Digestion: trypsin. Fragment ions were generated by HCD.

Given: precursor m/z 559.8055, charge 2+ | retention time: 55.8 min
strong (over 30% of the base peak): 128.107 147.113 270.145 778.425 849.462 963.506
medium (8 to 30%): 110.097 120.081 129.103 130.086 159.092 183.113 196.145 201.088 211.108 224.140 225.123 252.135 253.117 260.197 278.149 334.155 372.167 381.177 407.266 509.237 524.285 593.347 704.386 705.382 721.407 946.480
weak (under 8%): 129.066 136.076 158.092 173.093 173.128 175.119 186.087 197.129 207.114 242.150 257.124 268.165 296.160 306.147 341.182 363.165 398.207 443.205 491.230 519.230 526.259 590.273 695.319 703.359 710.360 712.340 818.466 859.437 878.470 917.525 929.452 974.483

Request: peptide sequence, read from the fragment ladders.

Neutral precursor mass: 1117.596 Da, from m/z 559.8055 at charge 2+.

y series (read from the C-terminus; start 19.018, water plus a proton):
y1 147.113: +128.095 = K
y2 260.197: +113.084 = L/I
y3 407.266: +147.069 = F
y4 593.347: +186.081 = W
y5 721.407: +128.060 = Q
y6 778.425: +57.018 = G
y7 849.462: +71.037 = A
y8 963.506: +114.044 = N
Mass difference, last y ion to MH+: 155.10 = L/I with the terminal +42.01

The b series goes from the N-terminus, and its starting value is a proton (1.007):
b 270.145: +269.138 = residues not identified by this step
b 341.182: +71.037 = A
b 398.207: +57.025 = G
b 526.259: +128.052 = Q
b 712.340: +186.081 = W
From the last b ion up to MH+ less water: 388.25 = residues not identified by this step

So the match is [Acetyl]-LNAGQWFLK, and its mass works out to 1117.592 Da. These steps cannot tell L from I.

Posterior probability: 99%
Assigned peaks: Imm-F = 120.081, a1 = 128.107, AG internal = 129.066, y1-H2O = 129.103, y1-NH3 = 130.086, y1 = 147.113, NA-CO internal = 158.092, Imm-W = 159.092, NA internal = 186.087, a2 = 242.150, b2-H2O = 252.135, b2-NH3 = 253.117, AGQ internal = 257.124, y2 = 260.197, b2 = 270.145, WF internal = 334.155, b3 = 341.182, GQW internal = 372.167, b4-NH3 = 381.177, b4 = 398.207, y3 = 407.266, AGQW internal = 443.205, b5-NH3 = 509.237, b5 = 526.259, y4 = 593.347, b6-NH3 = 695.319, b6 = 712.340, y5 = 721.407, y6 = 778.425, y7 = 849.462, y8-NH3 = 946.480, y8 = 963.506